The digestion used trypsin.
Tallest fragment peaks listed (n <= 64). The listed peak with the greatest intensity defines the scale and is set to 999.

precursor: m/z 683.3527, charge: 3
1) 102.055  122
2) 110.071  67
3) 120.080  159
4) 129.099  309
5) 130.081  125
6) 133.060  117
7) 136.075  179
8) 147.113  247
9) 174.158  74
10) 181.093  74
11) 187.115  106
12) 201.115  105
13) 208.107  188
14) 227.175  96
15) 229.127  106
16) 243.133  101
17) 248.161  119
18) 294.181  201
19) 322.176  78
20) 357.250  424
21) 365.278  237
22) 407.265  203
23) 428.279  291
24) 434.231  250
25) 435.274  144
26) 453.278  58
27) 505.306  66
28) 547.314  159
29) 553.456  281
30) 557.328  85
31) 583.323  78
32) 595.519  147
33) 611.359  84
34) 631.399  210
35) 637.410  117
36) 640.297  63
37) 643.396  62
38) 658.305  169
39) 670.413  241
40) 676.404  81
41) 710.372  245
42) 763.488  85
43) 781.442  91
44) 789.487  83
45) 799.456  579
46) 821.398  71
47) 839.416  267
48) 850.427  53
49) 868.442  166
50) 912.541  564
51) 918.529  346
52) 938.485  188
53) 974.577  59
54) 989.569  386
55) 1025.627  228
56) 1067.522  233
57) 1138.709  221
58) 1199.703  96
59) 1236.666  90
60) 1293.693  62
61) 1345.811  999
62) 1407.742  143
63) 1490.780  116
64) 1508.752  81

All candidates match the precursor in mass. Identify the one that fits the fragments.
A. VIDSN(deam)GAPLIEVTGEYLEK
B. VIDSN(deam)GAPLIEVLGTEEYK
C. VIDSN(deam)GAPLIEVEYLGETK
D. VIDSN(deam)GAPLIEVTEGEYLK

Answer: C
The b and y ion matches total 7 for A, 7 for B, 10 for C and 7 for D.

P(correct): 90%
Peak identities:
147.113 → y1
248.161 → y2
547.314 → y5
710.372 → y6
839.416 → y7
938.485 → y8
1067.522 → y9
1293.693 → y11
658.305 → b7
868.442 → b9
821.398 → y7-H2O
640.297 → b7-H2O
850.427 → b9-H2O
102.055 → Imm-E
136.075 → Imm-Y